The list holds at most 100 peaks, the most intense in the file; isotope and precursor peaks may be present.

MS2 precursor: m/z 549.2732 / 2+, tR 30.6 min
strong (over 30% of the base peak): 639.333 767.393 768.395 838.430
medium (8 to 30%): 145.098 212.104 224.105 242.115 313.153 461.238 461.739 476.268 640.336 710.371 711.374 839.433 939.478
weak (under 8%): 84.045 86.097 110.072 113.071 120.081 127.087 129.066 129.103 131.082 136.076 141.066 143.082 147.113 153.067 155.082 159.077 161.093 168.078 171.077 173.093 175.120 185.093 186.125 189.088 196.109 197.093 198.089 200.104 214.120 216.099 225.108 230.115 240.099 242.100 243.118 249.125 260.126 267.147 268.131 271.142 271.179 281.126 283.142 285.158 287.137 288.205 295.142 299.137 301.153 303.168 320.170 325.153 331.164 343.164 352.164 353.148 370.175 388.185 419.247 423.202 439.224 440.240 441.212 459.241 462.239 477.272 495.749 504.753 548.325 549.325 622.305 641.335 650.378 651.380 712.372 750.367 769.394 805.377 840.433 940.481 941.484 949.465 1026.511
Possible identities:
1. ASTAGAYGMLR: confident, 99%
Elemental formula: C46H76N14O15S
Calculated mass: 1096.5335 Da
Measured neutral mass: 1096.532 Da
Peak labels: imm. L/I = 86.097, internal AG = 129.066, a2 = 131.082, imm. Y = 136.076, b2-H2O = 141.066, internal TA-CO = 145.098, internal TA-H2O = 155.082, b2 = 159.077, internal ST-CO = 161.093, internal ST-H2O = 171.077, internal TA = 173.093, y1 = 175.120, internal ST = 189.088, internal AGA = 200.104, internal TAG-H2O = 212.104, internal TAG = 230.115, b3-H2O = 242.115, b3-H2O M+1 = 243.118, b3 = 260.126, y2-NH3 = 271.179, y2 = 288.205, internal TAGA = 301.153, a4 = 303.168, b4-H2O = 313.153, y5^2 = 320.170, b4 = 331.164, b5-H2O = 370.175, b5 = 388.185, y3 = 419.247, b6-H2O = 441.212, y4-NH3 = 459.241, y9-H2O^2 = 461.238, y9-H2O^2 M+1 = 461.739, y9-H2O^2 M+2 = 462.239, y4 = 476.268, y4 M+1 = 477.272, y10-H2O^2 = 504.753, y5-NH3 = 622.305, y5 = 639.333, y5 M+1 = 640.336, y5 M+2 = 641.335, y6 = 710.371, y6 M+1 = 711.374, y6 M+2 = 712.372, y7-NH3 = 750.367, y7 = 767.393, y7 M+1 = 768.395, y7 M+2 = 769.394, y8 = 838.430, y8 M+1 = 839.433, y8 M+2 = 840.433, y9 = 939.478, y9 M+1 = 940.481, y9 M+2 = 941.484, y10 = 1026.511

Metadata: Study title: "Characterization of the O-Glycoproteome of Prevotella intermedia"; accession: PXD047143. Biological source: Prevotella intermedia ATCC 25611 = DSM 20706. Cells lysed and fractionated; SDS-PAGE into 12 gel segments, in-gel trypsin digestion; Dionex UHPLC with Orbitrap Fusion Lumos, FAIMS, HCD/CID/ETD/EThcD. Enzyme: trypsin. Acquired on Orbitrap Fusion Lumos.